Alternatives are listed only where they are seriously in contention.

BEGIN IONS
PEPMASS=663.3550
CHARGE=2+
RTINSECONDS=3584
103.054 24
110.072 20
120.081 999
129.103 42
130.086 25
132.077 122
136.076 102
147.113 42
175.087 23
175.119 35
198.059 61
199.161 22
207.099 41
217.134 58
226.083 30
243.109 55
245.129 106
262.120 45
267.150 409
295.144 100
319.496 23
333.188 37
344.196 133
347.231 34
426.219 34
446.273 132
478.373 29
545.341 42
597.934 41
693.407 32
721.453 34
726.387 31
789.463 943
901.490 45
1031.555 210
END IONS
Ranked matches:
1. FFNQPFVITGR 99%
Calculated mass: 1324.6928 Da
Precursor mass error: +2.0 ppm
Bonds covered: 6 of 10
From protein: ABC3 transporter permease protein domain-containing protein (HMPREF9195_02233, A0AA87TE22)
Protein positions: 172-182
Assignments: {"imm F": 120.08, "y1": 175.12, "internal PF-CO": 217.13, "internal NQ": 243.11, "internal PF": 245.13, "internal FN": 262.12, "a2": 267.15, "b2": 295.14, "y3": 333.19, "internal PFV": 344.20, "y4": 446.27, "y5": 545.34, "y7": 789.46, "y9": 1031.56}

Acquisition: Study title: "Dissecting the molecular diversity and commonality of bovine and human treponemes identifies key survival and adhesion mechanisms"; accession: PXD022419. Experimental condition: material: cell pellet. The protease here was trypsin. For these measurements the instrument was Q Exactive.